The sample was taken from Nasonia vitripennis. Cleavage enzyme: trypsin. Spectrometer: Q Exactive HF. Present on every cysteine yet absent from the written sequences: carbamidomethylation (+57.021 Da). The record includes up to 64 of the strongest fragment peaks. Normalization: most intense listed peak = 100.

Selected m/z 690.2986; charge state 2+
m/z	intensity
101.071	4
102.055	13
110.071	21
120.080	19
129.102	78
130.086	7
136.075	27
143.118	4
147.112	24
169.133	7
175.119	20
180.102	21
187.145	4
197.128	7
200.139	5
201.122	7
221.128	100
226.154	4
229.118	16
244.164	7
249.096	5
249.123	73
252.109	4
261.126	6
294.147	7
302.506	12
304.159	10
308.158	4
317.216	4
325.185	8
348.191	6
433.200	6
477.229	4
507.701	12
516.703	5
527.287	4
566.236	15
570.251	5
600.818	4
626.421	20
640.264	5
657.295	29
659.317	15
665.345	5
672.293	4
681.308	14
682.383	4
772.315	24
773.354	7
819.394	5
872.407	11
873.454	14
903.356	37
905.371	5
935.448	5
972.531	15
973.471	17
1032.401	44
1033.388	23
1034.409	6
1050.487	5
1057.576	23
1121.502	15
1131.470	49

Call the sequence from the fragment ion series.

The precursor sits at m/z 690.2986 with charge 2+, so the neutral mass is 1378.583 Da.

The y-ion series, read from the C-terminus, with a start of 19.018 (water plus a proton):
y1 175.119: +156.101 = R
y2 304.159: +129.040 = E
y3 433.200: +129.041 = E
y4 570.251: +137.051 = H
y5 657.295: +87.044 = S
y6 772.315: +115.020 = D
y7 903.356: +131.041 = M
y8 1032.401: +129.045 = E
y9 1131.470: +99.069 = V
Taking the last y ion from MH+ leaves 248.12 = a gap, perhaps F + T

b series, read from the N-terminus, starting from a proton (1.007):
b2 249.123: +248.116 = a gap, perhaps F + T
b3 348.191: +99.068 = V
b4 477.229: +129.038 = E

Result: [248.116 Da]VEMDSHEER, incomplete where a mass is shown.

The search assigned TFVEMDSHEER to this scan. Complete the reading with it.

248.116 = TF (calculated 248.116)
Calculated mass 1378.582 Da; observed 1378.583 Da.

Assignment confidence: 0.99
Assigned peaks:
221.128	a2
249.123	b2
1131.470	y9
1032.401	y8
903.356	y7
657.295	y5
772.315	y6
110.071	imm(H)
175.119	y1
120.080	imm(F)
229.118	internal VE
566.236	y9++
102.055	imm(E)
507.701	y8-H2O++
304.159	y2
201.122	internal VE-CO
433.200	y3
348.191	b3
516.703	y8++
640.264	y5-NH3
570.251	y4
477.229	b4